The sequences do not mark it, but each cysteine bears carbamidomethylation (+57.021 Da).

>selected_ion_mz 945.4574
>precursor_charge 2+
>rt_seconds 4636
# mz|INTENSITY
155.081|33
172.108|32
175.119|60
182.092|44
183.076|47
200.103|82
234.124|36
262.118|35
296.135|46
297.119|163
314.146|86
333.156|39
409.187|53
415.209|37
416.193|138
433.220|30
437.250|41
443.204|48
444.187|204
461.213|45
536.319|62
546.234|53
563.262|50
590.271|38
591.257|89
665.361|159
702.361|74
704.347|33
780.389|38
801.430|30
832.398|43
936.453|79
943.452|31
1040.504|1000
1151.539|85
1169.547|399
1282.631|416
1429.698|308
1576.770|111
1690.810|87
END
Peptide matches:
1) QANFFLEPYDEVYVR (very strong)
Calculated mass: 1888.8996 Da; Error: +0.4 ppm; Intensity explained: 91%; Backbone bonds with an ion: 12 of 14; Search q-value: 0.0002; Residues the ladder does not order: Q1-A2, Y13-V14
Interpreted peaks: 172.108 (a2+), 175.119 (y1+), 182.092 (b2-H2O+), 183.076 (b2-NH3+), 200.103 (b2+), 234.124 (internal NF-CO), 262.118 (internal NF), 296.135 (b3-H2O+), 297.119 (b3-NH3+), 314.146 (b3+), 333.156 (internal ANF), 409.187 (internal NFF), 433.220 (a4+), 437.250 (y3+), 443.204 (b4-H2O+), 444.187 (b4-NH3+), 461.213 (b4+), 536.319 (y4+), 590.271 (b5-H2O+), 591.257 (b5-NH3+), 665.361 (y5+), 704.347 (b6-NH3+), 780.389 (y6+), 832.398 (b7-H2O+), 936.453 (precursor-H2O++), 943.452 (y7+), 1040.504 (y8+), 1151.539 (y9-H2O+), 1169.547 (y9+), 1282.631 (y10+), 1429.698 (y11+), 1576.770 (y12+), 1690.810 (y13+)

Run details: Sample source (organism): Segatella baroniae B14. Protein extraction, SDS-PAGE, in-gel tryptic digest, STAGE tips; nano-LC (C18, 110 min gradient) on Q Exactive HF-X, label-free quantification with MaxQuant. Conditions of this sample: strain: B14; material: cells; medium: M2-B. The proteins were cleaved with trypsin. Fragmentation was done with HCD.